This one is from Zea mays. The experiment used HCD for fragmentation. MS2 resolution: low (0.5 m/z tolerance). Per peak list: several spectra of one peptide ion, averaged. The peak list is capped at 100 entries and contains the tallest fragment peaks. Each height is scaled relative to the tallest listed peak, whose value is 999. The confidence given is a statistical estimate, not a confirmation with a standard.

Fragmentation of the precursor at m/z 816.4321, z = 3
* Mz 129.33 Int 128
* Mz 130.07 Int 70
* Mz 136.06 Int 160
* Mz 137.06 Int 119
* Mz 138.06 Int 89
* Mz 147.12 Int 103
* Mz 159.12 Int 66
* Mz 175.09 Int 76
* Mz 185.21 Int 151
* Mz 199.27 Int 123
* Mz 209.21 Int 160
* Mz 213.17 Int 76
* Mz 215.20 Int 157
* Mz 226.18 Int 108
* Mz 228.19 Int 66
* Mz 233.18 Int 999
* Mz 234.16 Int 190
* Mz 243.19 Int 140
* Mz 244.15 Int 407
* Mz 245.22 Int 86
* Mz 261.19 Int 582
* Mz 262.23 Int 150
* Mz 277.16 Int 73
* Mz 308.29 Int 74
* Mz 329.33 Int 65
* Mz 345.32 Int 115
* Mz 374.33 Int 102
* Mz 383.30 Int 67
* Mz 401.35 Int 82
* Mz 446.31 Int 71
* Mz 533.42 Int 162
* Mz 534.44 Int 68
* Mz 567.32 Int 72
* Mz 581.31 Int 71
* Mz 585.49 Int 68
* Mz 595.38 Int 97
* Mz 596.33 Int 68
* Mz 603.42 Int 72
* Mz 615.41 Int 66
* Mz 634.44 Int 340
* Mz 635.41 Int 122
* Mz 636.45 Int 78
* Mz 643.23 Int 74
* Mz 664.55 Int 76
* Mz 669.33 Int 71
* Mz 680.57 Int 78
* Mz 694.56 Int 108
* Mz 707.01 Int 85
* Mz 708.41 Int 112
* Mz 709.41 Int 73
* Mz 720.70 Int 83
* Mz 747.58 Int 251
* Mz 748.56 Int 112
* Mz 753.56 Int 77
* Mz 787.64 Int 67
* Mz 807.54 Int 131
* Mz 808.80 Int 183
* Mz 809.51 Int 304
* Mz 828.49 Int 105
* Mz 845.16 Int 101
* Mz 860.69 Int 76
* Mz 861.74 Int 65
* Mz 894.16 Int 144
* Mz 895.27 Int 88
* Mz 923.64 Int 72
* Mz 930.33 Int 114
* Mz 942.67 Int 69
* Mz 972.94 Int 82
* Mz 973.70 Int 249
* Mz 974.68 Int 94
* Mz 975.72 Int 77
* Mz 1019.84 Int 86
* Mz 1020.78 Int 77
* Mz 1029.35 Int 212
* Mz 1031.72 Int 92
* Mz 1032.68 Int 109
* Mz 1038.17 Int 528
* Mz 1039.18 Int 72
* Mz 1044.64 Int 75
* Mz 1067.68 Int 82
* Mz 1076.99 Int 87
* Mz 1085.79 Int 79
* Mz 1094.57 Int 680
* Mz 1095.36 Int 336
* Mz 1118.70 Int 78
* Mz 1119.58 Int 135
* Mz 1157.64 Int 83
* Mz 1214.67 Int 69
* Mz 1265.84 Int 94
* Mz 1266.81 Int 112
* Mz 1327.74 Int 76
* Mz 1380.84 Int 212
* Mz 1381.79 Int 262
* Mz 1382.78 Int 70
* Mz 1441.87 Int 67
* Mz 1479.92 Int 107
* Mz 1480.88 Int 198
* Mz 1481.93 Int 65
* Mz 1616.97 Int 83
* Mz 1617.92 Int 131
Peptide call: FLIESAVAHVDFSGNLLTSTTPK
Reliability: 0.99
Theoretical neutral mass: 2446.2744 Da | Cleavages seen: 19 of 22 | Residues whose order the peaks leave open: F1-L2, S5-A6, V7-A8
Labelled peaks: 147.12 (y1) | 244.15 (y2) | 345.32 (y3) | 446.31 (y4) | 533.42 (y5) | 634.44 (y6) | 747.58 (y7) | 860.69 (y8) | 974.68 (y9) | 1031.72 (y10) | 1118.70 (y11) | 1265.84 (y12) | 1380.84 (y13) | 1479.92 (y14) | 1616.97 (y15) | 894.16 (y17(2+)) | 972.94 (y19(2+)) | 1094.57 (y21(2+)) | 261.19 (b2) | 374.33 (b3) | 1067.68 (b10) | 226.18 (y2-18) | 233.18 (a2) | 635.41 (y6 13C) | 748.56 (y7 13C)